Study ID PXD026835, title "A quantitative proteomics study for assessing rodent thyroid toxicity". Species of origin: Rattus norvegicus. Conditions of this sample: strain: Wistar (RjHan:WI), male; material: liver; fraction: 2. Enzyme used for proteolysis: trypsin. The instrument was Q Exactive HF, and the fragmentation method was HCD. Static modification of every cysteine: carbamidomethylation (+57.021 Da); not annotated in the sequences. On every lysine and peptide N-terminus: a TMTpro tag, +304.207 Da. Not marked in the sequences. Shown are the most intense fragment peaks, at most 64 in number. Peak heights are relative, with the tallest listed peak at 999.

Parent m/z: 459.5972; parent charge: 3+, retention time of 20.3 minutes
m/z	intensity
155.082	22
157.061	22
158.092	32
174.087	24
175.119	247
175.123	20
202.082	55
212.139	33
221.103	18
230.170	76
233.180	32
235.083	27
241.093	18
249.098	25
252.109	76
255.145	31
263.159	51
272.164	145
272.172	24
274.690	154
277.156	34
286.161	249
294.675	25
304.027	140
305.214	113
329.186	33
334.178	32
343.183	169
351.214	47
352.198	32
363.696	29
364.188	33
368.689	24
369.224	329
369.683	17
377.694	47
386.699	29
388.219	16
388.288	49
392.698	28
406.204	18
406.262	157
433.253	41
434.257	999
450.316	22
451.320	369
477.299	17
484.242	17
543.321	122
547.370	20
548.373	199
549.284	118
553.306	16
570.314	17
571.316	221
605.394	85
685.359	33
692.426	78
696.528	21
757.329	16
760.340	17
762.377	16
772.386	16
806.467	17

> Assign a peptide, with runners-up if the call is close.
EHNSGPK (high)

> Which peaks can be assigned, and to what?
155.082: internal-GP, 174.087: internal-NS-CO, 202.082: internal-NS, 252.109: internal-HN, 274.690: y2^2+, 277.156: b2-H2O^2+, 286.161: b2^2+, 305.214: intact tag, 334.178: b3-H2O^2+, 343.183: b3^2+, 377.694: b4-H2O^2+, 386.699: b4^2+, 406.204: b5-H2O^2+, 406.262: a1, 434.257: b1, 451.320: y1, 543.321: a2, 548.373: y2, 553.306: b2-H2O, 571.316: b2, 605.394: y3, 685.359: b3, 692.426: y4, 772.386: b4, 806.467: y5

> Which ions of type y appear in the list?
y1, y2, y3, y4 and y5.

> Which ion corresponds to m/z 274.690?
m/z 274.690 is assigned as y2^2+, that is, the last 2 residues (PK), charge 2+.

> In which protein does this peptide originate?
Succinate--CoA ligase [ADP/GDP-forming] subunit alpha, mitochondrial (Suclg1, P13086), residues 272 to 278.

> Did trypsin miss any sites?
Count: 0.